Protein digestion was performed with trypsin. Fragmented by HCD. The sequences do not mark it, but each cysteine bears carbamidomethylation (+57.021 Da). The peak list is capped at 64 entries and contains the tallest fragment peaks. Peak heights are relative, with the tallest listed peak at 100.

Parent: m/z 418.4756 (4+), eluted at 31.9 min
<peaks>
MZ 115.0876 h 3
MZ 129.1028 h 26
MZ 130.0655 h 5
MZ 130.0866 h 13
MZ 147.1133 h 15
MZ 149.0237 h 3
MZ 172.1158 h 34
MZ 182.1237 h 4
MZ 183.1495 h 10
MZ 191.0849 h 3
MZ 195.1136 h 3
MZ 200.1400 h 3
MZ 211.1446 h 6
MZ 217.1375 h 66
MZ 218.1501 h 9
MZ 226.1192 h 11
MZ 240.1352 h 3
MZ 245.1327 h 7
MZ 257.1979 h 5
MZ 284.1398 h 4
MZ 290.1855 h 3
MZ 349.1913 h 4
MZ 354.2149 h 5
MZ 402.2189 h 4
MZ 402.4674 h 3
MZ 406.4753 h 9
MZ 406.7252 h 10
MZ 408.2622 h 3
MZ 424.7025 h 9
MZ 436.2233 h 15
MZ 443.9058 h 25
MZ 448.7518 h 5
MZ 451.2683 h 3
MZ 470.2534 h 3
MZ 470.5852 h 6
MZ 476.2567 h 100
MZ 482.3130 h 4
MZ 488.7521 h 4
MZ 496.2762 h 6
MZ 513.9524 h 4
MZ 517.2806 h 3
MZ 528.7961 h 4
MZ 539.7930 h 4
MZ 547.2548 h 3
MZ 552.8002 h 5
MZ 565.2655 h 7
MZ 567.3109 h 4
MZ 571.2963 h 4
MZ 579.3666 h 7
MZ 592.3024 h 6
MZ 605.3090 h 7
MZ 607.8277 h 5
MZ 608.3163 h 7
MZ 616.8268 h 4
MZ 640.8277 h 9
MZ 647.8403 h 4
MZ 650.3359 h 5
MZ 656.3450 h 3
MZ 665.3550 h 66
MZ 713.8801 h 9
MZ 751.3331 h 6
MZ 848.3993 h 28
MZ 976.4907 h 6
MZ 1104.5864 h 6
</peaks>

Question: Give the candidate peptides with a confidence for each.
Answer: MLPPQKKPWESMAK [confident, 99%]

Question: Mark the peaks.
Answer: 476.2567 y12+++, 665.3550 y11++, 217.1375 a2, 848.3993 y7, 129.1028 y1-H2O, 443.9058 y11+++, 147.1133 y1, 436.2233 y4, 130.0866 y1-NH3, 226.1192 internal-PQ, 183.1495 internal-LP-CO, 424.7025 y7++, 713.8801 y12++, 218.1501 y2, 565.2655 y5, 608.3163 y10-NH3++, 579.3666 internal-PPQKK, 245.1327 b2, 211.1446 internal-LP, 976.4907 y8, 1104.5864 y9, 552.8002 y9++, 257.1979 internal-KK, 354.2149 internal-PQK, 607.8277 y10-H2O++, 349.1913 y3, 616.8268 y10++, 513.9524 y13+++, 488.7521 y8++, 482.3130 internal-PQKK, 284.1398 internal-PW, 195.1136 internal-PP, 451.2683 internal-PPQK, 656.3450 y11-H2O++, 200.1400 y2-H2O, 547.2548 y5-H2O

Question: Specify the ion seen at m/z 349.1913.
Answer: m/z 349.1913 is y3: the last 3 residues (MAK), charge 1+.

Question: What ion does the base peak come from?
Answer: That's y12+++ at m/z 476.2567, in other words the last 12 residues (PPQKKPWESMAK), charge 3+.

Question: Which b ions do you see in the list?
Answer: b2.